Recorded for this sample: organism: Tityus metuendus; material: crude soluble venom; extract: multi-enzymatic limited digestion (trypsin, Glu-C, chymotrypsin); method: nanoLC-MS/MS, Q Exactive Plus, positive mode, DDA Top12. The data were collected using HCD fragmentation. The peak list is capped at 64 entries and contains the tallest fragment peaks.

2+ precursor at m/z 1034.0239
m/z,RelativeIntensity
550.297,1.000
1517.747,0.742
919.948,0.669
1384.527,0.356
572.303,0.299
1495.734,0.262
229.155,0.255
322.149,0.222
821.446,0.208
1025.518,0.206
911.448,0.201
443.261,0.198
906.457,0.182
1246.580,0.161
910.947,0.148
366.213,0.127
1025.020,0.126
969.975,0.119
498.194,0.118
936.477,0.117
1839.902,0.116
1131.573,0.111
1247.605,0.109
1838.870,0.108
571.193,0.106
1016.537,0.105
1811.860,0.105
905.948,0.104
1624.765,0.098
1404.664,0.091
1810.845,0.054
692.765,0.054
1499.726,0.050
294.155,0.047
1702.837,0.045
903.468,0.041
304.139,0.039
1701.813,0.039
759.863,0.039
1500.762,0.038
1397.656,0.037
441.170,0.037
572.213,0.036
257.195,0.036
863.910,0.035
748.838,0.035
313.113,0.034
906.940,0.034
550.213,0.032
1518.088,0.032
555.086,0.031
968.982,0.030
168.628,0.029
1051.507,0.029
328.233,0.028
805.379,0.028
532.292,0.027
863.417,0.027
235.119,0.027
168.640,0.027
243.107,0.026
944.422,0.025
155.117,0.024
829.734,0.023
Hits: {"KKADEPSFIDDSAIPSHPL": "confident, 99%"}
Calculated mass: 2066.0320 Da | Mass error: +0.6 ppm | Matched intensity: 76% | Bonds covered: 12 of 18 | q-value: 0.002 | Observed mass: 2066.033 Da
Peak identities:
m/z 229.155: y2
m/z 235.119: internal-HP
m/z 257.195: b2
m/z 304.139: internal-PSH-H2O
m/z 322.149: internal-PSH
m/z 328.233: b3
m/z 366.213: y3
m/z 443.261: b4
m/z 532.292: y5-H2O
m/z 550.297: y5
m/z 572.303: b5
m/z 821.446: y8
m/z 910.947: b17-H2O²⁺
m/z 911.448: b17-H2O²⁺ isotope
m/z 919.948: b17²⁺
m/z 936.477: y9
m/z 969.975: y18²⁺
m/z 1016.537: b9
m/z 1025.020: prec-H2O²⁺
m/z 1025.518: prec-NH3²⁺
m/z 1051.507: y10
m/z 1131.573: b10
m/z 1246.580: b11
m/z 1404.664: b13
m/z 1495.734: y14
m/z 1499.726: b14-H2O
m/z 1517.747: b14
m/z 1624.765: y15
m/z 1701.813: b16
m/z 1810.845: y17
m/z 1811.860: y17 isotope
m/z 1838.870: b17